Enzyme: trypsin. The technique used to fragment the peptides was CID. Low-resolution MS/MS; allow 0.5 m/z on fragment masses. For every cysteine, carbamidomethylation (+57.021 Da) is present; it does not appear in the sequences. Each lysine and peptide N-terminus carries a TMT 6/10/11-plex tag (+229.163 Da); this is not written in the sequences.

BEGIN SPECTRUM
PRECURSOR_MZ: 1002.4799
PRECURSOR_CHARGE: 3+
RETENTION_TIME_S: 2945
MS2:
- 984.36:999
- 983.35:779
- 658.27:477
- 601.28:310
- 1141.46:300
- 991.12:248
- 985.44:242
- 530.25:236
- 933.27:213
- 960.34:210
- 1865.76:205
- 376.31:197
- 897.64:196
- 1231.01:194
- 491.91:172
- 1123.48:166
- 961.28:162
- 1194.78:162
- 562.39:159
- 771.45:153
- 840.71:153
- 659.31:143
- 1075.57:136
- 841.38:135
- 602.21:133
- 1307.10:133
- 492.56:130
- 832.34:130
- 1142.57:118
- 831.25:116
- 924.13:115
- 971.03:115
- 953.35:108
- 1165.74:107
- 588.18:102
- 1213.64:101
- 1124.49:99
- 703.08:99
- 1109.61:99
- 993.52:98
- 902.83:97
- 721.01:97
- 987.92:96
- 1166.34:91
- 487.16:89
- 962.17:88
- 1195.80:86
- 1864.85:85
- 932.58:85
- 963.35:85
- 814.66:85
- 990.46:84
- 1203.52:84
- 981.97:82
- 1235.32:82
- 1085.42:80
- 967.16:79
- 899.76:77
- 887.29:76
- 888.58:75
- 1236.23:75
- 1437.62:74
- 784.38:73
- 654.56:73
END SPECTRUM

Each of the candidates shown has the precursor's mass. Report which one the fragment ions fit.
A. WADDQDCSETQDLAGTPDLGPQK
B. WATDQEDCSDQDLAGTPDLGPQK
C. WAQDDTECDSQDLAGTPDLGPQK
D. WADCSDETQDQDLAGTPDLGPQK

Best fit: B
Matching the b and y ions to the spectrum gives 14 for A, 17 for B, 14 for C and 13 for D.

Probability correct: 99%
Fragment ions:
376.31  y1
487.16  b2
588.18  b3
601.28  y3
602.21  y3 iso1
654.56  y11-H2O^2
658.27  y4
659.31  y4 iso1
703.08  b4
721.01  y12^2
771.45  y5
831.25  b5
840.71  b12^2
888.58  b13-H2O^2
897.64  b13^2
933.27  b14^2
960.34  b6
983.35  y7
1075.57  b7
1123.48  y9-H2O
1124.49  y9-H2O iso1
1141.46  y9
1142.57  y9 iso1
1235.32  b8
1236.23  b8 iso1
1437.62  b10
1864.85  b14